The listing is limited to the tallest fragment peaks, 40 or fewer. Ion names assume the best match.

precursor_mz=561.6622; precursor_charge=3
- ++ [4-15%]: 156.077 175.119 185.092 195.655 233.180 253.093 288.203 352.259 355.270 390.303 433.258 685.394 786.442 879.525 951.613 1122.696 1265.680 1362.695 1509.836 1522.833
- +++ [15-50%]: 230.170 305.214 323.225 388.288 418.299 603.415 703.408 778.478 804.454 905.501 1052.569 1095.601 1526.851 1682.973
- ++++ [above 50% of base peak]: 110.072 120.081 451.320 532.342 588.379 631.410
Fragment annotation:
  110.072 immonium H
  120.081 immonium F
  253.093 DH internal
  305.214 whole tag
  390.303 a1
  418.299 b1
  451.320 y1
  532.342 b2
  588.379 y2
  603.415 a3
  631.410 b3
  685.394 y3-H2O
  703.408 y3
  778.478 b4
  786.442 y4-H2O
  804.454 y4
  879.525 b5
  905.501 y5
  1052.569 y6
  1095.601 b7
  1265.680 y8
  1682.973 parent
Leading candidate: (+304.21)-INVFTTDHK(+304.21)
Estimated confidence: 0.99
Mods: a TMTpro tag on the N-terminus and a TMTpro tag on K9
Chemical formula: C64[13C]14H125N15[15N]4O21
Error: -0.0 ppm
Matched intensity: 81%
From protein: Nucleoporin Nup43 (NUP43, A0A9F5J819)
Residues: 149-157
Protein's organism: Python bivittatus
Neutral mass: 1681.965 Da
Stretches of unproven order: none

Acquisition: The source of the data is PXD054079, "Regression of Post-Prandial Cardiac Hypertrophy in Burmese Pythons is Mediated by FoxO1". Taxon: Python bivittatus. The sample: material: heart ventricle tissue; mixed: pooled feeding timepoints (TMT multiplex). Proteins were subjected to digestion with trypsin. The instrument used was Q Exactive HF-X. The software merged each recognised isotope cluster into one peak at charge 1.